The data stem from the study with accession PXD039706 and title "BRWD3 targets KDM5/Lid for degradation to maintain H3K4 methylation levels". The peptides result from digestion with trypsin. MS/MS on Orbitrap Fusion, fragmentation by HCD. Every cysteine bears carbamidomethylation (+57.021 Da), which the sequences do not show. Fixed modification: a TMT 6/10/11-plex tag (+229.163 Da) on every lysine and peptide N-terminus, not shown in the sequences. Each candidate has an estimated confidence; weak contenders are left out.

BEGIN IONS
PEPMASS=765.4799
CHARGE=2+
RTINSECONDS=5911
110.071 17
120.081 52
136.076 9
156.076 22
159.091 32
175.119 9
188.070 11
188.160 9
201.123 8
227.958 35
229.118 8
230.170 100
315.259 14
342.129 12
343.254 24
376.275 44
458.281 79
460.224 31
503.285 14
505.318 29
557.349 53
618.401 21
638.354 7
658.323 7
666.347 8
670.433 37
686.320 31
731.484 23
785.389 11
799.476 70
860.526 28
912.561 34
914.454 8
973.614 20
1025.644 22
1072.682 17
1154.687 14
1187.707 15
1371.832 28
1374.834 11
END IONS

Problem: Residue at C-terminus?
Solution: Residue: lysine (K).

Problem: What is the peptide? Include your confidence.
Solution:
1. LDVIELLEK, 0.99

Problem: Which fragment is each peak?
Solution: 376.275 y1 +K | 505.318 y2 +E | 618.401 y3 +L | 731.484 y4 +L | 860.526 y5 +E | 973.614 y6 +I | 1072.682 y7 +V | 1187.707 y8 +D | 343.254 b1 +L | 458.281 b2 +D | 557.349 b3 +V | 670.433 b4 +I | 799.476 b5 +E | 912.561 b6 +L | 1025.644 b7 +L | 1154.687 b8 +E | 315.259 a1 | 230.170 tag ion

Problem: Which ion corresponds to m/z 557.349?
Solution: The m/z 557.349 peak is b3, meaning the first 3 residues (LDV), charge 1+.

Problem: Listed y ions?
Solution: y1, y2, y3, y4, y5, y6, y7 and y8.

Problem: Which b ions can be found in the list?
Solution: b1, b2, b3, b4, b5, b6, b7 and b8.